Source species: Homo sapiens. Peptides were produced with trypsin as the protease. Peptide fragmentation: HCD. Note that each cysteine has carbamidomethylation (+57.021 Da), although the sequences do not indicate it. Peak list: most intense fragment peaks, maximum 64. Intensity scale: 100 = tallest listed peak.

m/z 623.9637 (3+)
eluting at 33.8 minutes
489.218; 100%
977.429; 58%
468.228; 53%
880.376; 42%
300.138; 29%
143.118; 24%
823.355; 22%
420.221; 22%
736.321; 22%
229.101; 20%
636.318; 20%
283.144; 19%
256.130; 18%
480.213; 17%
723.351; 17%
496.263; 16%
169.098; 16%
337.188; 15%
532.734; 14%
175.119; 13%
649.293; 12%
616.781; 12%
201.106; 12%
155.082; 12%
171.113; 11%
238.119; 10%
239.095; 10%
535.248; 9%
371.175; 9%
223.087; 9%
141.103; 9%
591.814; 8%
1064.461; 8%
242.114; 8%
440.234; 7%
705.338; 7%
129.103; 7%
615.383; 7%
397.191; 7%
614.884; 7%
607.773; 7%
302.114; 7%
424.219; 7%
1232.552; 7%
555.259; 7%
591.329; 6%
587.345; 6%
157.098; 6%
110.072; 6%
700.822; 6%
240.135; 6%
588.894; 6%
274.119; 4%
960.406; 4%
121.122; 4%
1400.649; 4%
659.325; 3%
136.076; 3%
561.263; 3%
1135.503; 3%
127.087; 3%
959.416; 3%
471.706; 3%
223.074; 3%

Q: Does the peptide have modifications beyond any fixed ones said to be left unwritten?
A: Modifications to report: none.

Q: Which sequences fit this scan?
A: AVPMAPAPASPGSSNDSSAR, confident, 99%

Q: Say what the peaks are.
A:
ion	m/z
internal PG-CO	127.087
internal AP-CO	141.103
a2+	143.118
internal PG	155.082
internal AP	169.098
b2+	171.113
y1+	175.119
internal PM-CO	201.106
internal PM	229.101
internal PAS-H2O	238.119
internal APA	240.135
internal SPG	242.114
internal PAS	256.130
internal PMA	300.138
internal APAP	337.188
internal MAPA	371.175
internal PMAP	397.191
y4+	420.221
internal PAPAS	424.219
internal PMAPA	468.228
y10-H2O++	480.213
y10++	489.218
y11++	532.734
y5+	535.248
y13-H2O++	607.773
y13++	616.781
y6+	649.293
y15++	700.822
y7+	736.321
y8+	823.355
y9+	880.376
y10-H2O+	959.416
y10-NH3+	960.406
y10+	977.429
y11+	1064.461
y12+	1135.503
y13+	1232.552
y15+	1400.649

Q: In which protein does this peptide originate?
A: Microtubule-associated protein 1S (MAP1S, Q66K74), residues 750 to 769.